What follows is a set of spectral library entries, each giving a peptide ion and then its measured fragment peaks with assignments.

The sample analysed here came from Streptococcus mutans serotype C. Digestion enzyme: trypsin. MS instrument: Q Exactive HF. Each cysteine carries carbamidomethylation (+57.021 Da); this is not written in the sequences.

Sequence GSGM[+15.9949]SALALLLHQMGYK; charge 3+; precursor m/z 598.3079
<pre>
    124.039, 154
    127.050, 106 = b2-H2O
    129.102, 474 = y1-H2O
    130.086, 160 = y1-NH3
    131.081, 81 = int(SA-CO)
    136.075, 482 = imm(Y)
    139.050, 84
    141.066, 110 = int(SA-H2O)
    143.117, 80
    145.061, 124 = b2
    147.076, 73 = y2-NH3²⁺
    147.113, 478 = y1
    157.134, 156 = int(AL-CO)
    159.076, 158 = int(SA)
    166.061, 90
    175.119, 120
    184.071, 389 = b3-H2O
    185.129, 337 = int(AL)
    187.143, 98
    188.038, 117
    201.123, 324
    202.083, 106 = b3
    216.030, 224
    216.057, 432
    227.176, 90 = int(LL)
    229.120, 78
    254.150, 88 = int(SAL-H2O)
    256.166, 102 = int(ALA)
    266.125, 76 = int(HQ)
    272.160, 326 = int(SAL)
    298.212, 133 = int(LAL)
    303.672, 533
    325.184, 109
    343.197, 80 = int(SALA)
    367.196, 134 = y3
    382.179, 110 = y6²⁺
    438.273, 126
    455.948, 79
    498.237, 316 = y4
    505.275, 84
    587.323, 109 = y10²⁺
    608.287, 88
    609.270, 110 = y5-NH3
    626.297, 255 = y5
    643.867, 107 = y11²⁺
    679.886, 104
    713.890, 102 = y13-H2O²⁺
    722.899, 84 = y13²⁺
    723.401, 100 = y13²⁺ isotope
    763.352, 999 = y6
    820.441, 130
    876.435, 784 = y7
    989.522, 578 = y8
    1102.605, 222 = y9
    1103.625, 103 = b12-CH4SO
    1173.638, 264 = y10
</pre>
Posterior probability: 0.99